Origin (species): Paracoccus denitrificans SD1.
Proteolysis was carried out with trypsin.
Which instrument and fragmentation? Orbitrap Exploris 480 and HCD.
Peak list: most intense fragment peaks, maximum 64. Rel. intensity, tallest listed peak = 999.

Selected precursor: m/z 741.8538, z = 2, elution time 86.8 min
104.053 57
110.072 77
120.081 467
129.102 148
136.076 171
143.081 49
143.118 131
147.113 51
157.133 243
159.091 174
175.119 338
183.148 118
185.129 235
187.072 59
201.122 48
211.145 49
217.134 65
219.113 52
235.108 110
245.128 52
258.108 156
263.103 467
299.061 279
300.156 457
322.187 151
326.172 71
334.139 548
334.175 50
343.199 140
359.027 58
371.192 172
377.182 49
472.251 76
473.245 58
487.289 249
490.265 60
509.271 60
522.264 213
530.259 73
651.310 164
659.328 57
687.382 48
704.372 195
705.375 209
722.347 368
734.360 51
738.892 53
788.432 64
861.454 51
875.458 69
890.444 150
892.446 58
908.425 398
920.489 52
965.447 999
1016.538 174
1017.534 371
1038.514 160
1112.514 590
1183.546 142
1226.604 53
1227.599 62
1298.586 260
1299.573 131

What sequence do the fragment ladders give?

Charge 2+ and m/z 741.8538 put the neutral mass of the precursor at 1481.693 Da.

We read the y series from the C-terminus, starting from water plus a proton (19.018):
y1 175.119: +156.101 = R
y2 322.187: +147.068 = F
y4 522.264: +200.077 = tentatively A + E, or C + P, order unknown
y5 651.310: +129.046 = E
y6 722.347: +71.037 = A
y7 908.425: +186.078 = W
y8 965.447: +57.022 = G
y9 1112.514: +147.067 = F
y10 1183.546: +71.032 = A
y11 1298.586: +115.040 = D
From the end of the y ladder to the whole peptide (MH+): 184.11 = tentatively A + L/I, order unknown

b series, reading in from the N-terminus, initial value a proton (1.007):
b2 185.129: +184.122 = tentatively A + L/I, order unknown
b3 300.156: +115.027 = D
b4 371.192: +71.036 = A

Combined: {184.122}DAFGWAE{200.077}FR. These steps give only the mass of each gap.

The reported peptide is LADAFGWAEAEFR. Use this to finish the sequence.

LA weighs 184.121, for the gap of 184.122.
AE weighs 200.080, for the gap of 200.077.
Peptide mass: 1481.694 Da (calculated).

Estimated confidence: 99%
Interpreted peaks: y1 +R (175.119) | y2 +F (322.187) | y4 +AE (522.264) | y5 +E (651.310) | y6 +A (722.347) | y7 +W (908.425) | y8 +G (965.447) | y9 +F (1112.514) | y10 +A (1183.546) | y11 +D (1298.586) | b2 +LA (185.129) | b3 +D (300.156) | b4 +A (371.192) | a2 (157.133) | a4 (343.199) | int AD (187.072) | int AF (219.113) | int ADA (258.108) | int DAF (334.139) | imm(F) (120.081) | imm(W) (159.091)